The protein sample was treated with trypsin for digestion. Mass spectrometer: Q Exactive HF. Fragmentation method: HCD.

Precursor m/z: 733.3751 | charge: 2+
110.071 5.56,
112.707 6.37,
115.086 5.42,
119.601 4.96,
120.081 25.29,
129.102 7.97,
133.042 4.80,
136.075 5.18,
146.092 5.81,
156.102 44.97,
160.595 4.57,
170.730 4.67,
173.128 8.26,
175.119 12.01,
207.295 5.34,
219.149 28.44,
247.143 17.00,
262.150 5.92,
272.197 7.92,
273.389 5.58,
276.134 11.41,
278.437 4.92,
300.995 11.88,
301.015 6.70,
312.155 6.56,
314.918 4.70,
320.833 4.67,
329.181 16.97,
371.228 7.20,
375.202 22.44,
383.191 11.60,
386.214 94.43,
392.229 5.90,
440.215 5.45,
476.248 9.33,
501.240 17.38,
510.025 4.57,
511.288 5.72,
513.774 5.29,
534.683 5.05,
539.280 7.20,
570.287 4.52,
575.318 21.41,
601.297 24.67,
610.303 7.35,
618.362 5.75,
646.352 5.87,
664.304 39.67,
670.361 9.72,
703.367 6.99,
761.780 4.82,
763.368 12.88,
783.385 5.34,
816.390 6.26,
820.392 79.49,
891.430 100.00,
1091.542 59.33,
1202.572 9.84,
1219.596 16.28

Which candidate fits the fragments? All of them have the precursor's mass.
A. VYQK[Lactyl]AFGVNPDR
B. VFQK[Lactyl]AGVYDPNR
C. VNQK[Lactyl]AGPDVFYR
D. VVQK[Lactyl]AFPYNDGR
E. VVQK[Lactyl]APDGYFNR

B, which is VFQK[Lactyl]AGVYDPNR. Matched b and y ion counts: 2 for A, 15 for B, 2 for C, 2 for D and 2 for E.

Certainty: probable, 90%
Fragment ions: 120.081 [immonium F] | 136.075 [immonium Y] | 175.119 [y1] | 219.149 [a2] | 247.143 [b2] | 276.134 [int. FQ] | 329.181 [int. QK[Lactyl]] | 375.202 [b3] | 386.214 [y3] | 476.248 [int. FQK[Lactyl]] | 501.240 [y4] | 575.318 [b4] | 601.297 [y10-18(2+)] | 610.303 [y10(2+)] | 618.362 [a5] | 646.352 [b5] | 664.304 [y5] | 703.367 [b6] | 763.368 [y6] | 820.392 [y7] | 891.430 [y8] | 1091.542 [y9] | 1202.572 [y10-17] | 1219.596 [y10]